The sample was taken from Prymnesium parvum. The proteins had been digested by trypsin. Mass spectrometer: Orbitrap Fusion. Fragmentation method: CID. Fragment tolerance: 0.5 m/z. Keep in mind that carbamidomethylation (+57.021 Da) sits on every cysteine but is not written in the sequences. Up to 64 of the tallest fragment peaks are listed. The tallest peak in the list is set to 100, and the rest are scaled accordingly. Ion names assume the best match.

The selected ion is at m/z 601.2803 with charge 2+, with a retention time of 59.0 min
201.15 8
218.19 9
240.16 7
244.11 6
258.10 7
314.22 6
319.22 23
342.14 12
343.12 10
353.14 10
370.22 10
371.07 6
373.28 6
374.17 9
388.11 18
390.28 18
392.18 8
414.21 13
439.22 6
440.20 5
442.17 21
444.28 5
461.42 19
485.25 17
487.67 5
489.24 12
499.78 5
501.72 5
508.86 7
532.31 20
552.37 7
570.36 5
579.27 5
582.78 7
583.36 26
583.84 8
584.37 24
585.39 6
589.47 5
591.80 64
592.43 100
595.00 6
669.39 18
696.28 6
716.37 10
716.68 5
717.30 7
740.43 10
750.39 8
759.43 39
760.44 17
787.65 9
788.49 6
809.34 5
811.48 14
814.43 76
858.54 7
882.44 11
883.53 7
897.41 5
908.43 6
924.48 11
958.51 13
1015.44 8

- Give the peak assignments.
  374.17  y3
489.24  y4
814.43  y7
958.51  y9
1015.44  y10
244.11  b2
388.11  b4
485.25  b5
370.22  b4-H2O
570.36  a6
592.43  prec-H2O++

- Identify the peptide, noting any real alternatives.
  WGGSPLDDAQR
Confidence: very strong

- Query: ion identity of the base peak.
  The annotation at m/z 592.43 is prec-H2O++, which stands for the whole peptide after loss of water.

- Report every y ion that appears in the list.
  y3, y4, y7, y9 and y10.

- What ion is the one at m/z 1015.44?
  Peak m/z 1015.44 -> y10: the last 10 residues (GGSPLDDAQR), charge 1+.